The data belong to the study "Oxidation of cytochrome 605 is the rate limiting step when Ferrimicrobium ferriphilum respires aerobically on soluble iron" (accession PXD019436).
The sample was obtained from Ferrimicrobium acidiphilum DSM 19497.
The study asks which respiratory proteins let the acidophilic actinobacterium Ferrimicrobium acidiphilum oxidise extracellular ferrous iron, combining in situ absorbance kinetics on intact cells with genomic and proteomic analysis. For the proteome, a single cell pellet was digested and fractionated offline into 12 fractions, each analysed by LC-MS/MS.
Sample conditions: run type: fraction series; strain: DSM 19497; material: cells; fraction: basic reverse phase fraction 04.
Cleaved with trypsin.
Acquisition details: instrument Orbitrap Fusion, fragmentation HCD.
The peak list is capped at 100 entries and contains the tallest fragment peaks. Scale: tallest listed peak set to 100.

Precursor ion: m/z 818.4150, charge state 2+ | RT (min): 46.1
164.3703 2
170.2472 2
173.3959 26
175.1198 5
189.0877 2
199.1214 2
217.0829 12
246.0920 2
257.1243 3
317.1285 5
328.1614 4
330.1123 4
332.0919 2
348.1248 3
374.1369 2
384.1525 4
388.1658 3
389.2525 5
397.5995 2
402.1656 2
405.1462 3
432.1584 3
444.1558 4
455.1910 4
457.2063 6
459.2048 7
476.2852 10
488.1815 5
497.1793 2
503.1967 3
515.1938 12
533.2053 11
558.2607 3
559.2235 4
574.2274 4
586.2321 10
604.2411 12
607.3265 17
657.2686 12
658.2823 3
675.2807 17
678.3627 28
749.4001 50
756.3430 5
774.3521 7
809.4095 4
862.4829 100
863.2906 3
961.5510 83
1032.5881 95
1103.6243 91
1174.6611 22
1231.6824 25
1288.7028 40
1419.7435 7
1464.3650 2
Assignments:
ion	m/z
y8	862.48
y10	1032.59
y11	1103.62
y9	961.55
y7	749.40
y14	1288.70
y6	678.36
y13	1231.68
y12	1174.66
y5	607.33
b8	675.28
b2	217.08
b7	604.24
b8-18	657.27
b6-18	515.19
b6	533.21
b7-18	586.23
y4	476.29
b9	774.35
y15	1419.74
y1	175.12
b9-18	756.34
y3	389.25
int(MGGA)	317.13
b3-18	330.11
precursor-18(2+)	809.41
b5-18	444.16
int(GGAA)	257.12
b4	405.15
b3	348.12
int(MGG)	246.09
a2	189.09
Shortlist:
- TDMGGAAAVLAAMSTLR (high)
Mods: none; Molecular formula: C67H118N20O23S2; Cleavages seen: 14 of 16; Protein match: Probable cytosol aminopeptidase (pepA, A0A0D8FY16); Location: 244-260; Species: Ferrimicrobium acidiphilum; Measured neutral mass: 1634.815 Da; Order not shown by the fragments: T1-D2, T15-L16